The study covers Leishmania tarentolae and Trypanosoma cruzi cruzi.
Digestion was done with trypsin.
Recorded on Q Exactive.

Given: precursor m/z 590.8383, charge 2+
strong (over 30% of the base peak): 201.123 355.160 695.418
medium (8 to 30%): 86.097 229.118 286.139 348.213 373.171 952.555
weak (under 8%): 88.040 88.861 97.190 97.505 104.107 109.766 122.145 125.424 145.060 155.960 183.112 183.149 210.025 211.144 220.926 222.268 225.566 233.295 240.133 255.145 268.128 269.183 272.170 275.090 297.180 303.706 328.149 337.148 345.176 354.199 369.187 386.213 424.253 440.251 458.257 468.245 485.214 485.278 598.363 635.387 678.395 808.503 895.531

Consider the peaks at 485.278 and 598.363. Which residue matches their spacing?
The peaks are 113.085 apart, matching leucine or isoleucine (L/I) with residue mass 113.084.

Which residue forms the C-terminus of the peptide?
Arginine, written R.

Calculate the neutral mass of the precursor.
It is 1179.662 Da, since (m/z − 1.00728) × 2 gives that value.

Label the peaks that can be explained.
272.170,y2
386.213,y3
485.278,y4
598.363,y5
695.418,y6
348.213,y6++
808.503,y7
895.531,y8
952.555,y9
229.118,b2
286.139,b3
373.171,b4
255.145,y2-NH3
369.187,y3-NH3
268.128,b3-H2O
355.160,b4-H2O
468.245,b5-H2O
88.040,a1
201.123,a2
345.176,a4
145.060,GS internal
183.149,IP-CO internal
211.144,IP internal
424.253,PIVN internal
86.097,immonium L/I

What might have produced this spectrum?
DLGSIPIVNPR
Est. probability: 0.99

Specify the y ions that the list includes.
y2, y3, y4, y5, y6, y7, y8 and y9.

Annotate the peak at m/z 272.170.
m/z 272.170: y2, the last 2 residues (PR), charge 1+.

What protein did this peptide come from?
Small ribosomal subunit protein uS5 C-terminal domain-containing protein (ECC02_001839, A0A7J6YEQ9, Trypanosoma cruzi), residues 408 to 418; the same sequence is also encoded elsewhere (other genes: 2).